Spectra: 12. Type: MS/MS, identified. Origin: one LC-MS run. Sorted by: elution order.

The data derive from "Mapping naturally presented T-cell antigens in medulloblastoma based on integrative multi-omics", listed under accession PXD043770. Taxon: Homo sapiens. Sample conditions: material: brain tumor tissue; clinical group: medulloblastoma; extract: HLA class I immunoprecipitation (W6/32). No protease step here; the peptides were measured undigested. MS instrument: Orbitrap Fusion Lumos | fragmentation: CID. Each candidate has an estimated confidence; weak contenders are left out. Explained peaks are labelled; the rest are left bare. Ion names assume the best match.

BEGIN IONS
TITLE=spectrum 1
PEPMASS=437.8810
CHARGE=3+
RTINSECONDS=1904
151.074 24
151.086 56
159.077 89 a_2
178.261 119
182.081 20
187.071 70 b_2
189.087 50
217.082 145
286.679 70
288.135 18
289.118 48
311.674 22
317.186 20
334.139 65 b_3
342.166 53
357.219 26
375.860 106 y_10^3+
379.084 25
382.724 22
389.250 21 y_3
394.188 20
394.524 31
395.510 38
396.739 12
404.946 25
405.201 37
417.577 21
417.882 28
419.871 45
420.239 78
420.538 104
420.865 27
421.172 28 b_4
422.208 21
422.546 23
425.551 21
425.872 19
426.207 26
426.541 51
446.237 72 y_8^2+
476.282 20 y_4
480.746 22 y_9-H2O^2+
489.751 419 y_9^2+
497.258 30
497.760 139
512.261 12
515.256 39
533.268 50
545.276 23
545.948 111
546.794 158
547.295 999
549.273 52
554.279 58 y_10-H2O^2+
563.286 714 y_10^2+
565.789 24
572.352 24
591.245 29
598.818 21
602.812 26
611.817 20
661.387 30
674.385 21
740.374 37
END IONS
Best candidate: DAFSGRDSSITR (confidence 0.90)

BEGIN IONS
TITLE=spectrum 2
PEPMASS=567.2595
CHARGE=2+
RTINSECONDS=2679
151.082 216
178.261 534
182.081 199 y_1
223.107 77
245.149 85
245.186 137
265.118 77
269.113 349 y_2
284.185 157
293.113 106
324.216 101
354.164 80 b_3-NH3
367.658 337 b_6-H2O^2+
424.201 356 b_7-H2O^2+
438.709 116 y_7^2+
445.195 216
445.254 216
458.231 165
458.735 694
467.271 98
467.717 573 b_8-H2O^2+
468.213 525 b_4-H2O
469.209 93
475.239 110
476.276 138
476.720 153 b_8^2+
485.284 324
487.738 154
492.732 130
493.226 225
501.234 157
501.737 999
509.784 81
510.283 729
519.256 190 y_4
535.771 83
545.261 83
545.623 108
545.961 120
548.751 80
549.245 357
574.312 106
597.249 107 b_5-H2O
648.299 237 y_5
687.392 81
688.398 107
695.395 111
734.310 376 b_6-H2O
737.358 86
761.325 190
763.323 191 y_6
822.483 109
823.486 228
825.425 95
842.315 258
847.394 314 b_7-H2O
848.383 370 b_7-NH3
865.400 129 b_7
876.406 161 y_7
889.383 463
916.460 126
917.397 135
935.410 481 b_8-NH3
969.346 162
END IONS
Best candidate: QELDEHISY (confidence 0.99)

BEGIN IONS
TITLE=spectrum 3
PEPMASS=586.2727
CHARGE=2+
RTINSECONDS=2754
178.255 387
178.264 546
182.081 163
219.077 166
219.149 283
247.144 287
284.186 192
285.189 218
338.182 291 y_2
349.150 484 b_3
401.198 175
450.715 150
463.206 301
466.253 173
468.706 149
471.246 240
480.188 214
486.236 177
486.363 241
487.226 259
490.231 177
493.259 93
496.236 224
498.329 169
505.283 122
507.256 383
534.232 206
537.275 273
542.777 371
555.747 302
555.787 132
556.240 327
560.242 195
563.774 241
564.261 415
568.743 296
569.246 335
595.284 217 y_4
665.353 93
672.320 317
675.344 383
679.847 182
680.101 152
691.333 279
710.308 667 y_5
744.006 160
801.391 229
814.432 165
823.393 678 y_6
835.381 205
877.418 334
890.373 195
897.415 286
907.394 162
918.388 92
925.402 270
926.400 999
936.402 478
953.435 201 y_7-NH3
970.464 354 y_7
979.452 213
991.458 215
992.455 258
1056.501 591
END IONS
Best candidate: NSFLDQEYR (confidence 0.99)

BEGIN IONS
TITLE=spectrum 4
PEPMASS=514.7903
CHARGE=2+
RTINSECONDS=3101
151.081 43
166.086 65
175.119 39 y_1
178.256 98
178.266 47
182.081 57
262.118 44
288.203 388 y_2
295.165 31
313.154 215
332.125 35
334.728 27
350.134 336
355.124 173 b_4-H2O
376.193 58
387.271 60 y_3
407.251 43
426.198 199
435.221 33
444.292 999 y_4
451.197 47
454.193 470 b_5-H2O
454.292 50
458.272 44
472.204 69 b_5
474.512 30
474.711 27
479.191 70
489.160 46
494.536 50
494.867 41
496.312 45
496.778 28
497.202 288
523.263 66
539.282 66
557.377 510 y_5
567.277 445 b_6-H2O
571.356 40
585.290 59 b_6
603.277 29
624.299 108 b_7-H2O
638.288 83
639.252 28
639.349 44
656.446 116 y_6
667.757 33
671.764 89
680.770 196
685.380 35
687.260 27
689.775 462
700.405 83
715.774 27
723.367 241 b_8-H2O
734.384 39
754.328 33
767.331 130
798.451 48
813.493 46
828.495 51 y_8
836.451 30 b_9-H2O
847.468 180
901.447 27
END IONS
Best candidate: EAGDVIGVLR (confidence 0.99)

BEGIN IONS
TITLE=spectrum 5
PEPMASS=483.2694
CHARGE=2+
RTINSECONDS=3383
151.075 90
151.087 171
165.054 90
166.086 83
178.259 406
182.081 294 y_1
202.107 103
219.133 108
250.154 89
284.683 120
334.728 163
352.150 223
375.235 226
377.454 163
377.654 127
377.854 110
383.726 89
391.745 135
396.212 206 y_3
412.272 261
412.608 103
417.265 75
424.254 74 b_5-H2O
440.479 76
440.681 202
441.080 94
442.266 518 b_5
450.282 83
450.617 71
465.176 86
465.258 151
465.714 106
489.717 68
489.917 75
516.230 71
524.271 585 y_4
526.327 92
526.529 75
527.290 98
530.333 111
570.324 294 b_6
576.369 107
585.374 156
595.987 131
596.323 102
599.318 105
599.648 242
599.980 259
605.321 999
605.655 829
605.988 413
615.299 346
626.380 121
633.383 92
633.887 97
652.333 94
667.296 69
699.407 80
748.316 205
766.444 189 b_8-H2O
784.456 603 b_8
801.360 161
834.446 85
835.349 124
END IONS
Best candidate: IATGVQTLY (confidence 0.85); else something unlisted (confidence 0.15)
Another precursor seems to contribute: AEVDTVDAF [z=2] - 166.086 -> y_1 | 352.150 -> y_3 | 516.230 -> b_5 | 615.299 -> b_6 | 667.296 -> y_6 | 801.360 -> b_8

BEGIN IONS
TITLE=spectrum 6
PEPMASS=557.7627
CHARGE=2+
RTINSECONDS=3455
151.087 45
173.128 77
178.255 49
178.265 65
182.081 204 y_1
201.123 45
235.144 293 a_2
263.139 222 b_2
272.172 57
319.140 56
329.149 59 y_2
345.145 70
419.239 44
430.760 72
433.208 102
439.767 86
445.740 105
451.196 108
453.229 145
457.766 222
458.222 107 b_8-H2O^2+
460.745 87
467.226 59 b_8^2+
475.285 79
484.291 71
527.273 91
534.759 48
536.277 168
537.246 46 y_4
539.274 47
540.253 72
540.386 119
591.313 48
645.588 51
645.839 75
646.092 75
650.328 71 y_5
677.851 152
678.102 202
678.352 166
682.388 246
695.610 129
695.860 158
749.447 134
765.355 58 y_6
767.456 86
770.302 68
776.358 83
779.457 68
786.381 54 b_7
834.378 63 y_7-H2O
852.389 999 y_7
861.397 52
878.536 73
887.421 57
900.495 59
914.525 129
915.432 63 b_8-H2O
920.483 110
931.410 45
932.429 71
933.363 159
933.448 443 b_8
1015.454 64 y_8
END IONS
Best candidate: VYSDLHAFY (confidence 0.99)

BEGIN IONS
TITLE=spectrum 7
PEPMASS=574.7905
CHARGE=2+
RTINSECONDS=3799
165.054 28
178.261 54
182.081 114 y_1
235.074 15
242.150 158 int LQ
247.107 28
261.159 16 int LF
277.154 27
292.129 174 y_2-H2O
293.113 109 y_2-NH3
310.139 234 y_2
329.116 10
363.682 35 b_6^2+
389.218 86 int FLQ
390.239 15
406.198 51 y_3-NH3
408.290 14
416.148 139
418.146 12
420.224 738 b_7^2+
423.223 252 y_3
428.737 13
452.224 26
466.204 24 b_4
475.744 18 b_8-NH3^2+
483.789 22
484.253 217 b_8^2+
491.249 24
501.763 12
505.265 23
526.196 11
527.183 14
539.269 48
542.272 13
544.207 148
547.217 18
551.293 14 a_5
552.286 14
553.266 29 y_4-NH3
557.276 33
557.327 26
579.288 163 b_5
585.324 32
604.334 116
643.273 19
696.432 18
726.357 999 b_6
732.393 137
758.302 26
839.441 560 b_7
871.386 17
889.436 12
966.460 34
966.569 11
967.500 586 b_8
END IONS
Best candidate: HVNDLFLQY (confidence 0.99)

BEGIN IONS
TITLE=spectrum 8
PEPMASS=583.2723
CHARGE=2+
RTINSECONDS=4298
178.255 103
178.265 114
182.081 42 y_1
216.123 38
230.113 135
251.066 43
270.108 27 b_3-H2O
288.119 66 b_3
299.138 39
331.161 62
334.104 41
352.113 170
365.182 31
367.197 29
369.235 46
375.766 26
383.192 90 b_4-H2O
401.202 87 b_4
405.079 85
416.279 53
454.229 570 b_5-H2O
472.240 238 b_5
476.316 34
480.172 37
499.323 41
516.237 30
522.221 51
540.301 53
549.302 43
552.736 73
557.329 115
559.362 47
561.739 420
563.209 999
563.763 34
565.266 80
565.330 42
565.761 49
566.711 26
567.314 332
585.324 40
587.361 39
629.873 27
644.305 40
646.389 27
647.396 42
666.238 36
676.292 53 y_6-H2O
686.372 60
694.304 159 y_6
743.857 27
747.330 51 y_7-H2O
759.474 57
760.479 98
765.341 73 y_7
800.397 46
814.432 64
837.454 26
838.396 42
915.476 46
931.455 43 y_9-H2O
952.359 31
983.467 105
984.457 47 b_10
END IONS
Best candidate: SEALAQPATDY (confidence 0.90)

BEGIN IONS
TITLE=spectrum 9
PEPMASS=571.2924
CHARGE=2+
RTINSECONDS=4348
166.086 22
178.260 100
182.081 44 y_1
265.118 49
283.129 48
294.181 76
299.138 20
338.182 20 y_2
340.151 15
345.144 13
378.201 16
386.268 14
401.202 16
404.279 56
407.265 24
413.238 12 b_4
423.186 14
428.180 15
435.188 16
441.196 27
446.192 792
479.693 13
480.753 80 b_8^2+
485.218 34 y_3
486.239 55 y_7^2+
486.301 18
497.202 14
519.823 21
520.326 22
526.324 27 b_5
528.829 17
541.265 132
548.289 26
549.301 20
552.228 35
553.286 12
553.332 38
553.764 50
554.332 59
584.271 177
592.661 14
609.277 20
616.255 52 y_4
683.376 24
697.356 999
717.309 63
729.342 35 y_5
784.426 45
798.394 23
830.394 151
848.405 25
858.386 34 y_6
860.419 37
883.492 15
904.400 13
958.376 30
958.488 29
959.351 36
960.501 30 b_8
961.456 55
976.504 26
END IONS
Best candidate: GILELMM[Oxidation]RY (confidence 0.85); else GILELM[Oxidation]MRY (confidence 0.05)
Too few site-determining ions to place the modification firmly.
Another precursor seems to contribute: EEVTEFLKF [z=2] - 166.086 -> y_1 | 294.181 -> y_2 | 407.265 -> y_3 | 554.332 -> y_4 | 683.376 -> y_5 | 784.426 -> y_6 | 848.405 -> b_7 | 883.492 -> y_7 | 976.504 -> b_8

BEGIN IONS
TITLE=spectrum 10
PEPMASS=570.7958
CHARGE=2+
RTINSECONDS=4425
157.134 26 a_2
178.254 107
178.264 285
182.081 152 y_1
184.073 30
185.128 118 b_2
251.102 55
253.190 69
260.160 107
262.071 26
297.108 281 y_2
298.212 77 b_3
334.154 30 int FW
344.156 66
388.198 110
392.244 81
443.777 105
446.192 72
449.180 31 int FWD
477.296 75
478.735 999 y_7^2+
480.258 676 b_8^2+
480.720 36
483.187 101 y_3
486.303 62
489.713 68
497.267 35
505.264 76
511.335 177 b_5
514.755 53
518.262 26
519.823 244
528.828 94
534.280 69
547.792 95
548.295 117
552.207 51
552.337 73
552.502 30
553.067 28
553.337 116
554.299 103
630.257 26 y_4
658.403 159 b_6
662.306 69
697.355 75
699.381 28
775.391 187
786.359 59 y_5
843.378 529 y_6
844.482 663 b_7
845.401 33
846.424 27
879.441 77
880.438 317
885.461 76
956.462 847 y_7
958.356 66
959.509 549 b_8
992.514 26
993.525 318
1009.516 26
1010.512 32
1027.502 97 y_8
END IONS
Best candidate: LALGRFWDY (confidence 0.99)

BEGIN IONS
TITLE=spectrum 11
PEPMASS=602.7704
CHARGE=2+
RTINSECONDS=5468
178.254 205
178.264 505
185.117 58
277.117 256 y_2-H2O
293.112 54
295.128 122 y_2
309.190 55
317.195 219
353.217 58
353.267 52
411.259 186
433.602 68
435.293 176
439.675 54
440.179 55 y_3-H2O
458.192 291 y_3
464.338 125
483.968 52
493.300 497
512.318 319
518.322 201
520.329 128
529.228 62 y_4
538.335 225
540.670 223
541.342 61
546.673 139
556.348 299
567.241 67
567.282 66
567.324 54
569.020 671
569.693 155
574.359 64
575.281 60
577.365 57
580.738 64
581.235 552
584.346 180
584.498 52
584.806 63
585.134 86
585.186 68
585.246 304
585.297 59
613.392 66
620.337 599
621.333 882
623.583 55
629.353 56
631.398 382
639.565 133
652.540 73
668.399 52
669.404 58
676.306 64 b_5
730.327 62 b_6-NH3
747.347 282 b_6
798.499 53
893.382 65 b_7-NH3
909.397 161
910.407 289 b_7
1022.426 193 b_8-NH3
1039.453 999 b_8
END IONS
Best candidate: LFWDNAYEF (confidence 0.99)

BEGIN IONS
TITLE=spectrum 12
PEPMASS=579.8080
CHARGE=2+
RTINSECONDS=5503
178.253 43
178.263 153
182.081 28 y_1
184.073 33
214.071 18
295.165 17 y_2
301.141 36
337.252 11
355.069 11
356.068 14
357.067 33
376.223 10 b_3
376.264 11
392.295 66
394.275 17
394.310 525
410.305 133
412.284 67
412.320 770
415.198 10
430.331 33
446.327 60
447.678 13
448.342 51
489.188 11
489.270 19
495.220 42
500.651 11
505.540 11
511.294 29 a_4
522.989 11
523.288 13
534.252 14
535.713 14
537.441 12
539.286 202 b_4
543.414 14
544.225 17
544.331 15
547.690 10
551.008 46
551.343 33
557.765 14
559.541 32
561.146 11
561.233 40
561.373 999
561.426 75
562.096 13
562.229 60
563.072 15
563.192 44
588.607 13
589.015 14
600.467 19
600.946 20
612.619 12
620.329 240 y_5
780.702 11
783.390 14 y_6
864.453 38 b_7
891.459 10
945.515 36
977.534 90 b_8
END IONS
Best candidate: YVLYPLDLY (confidence 0.90)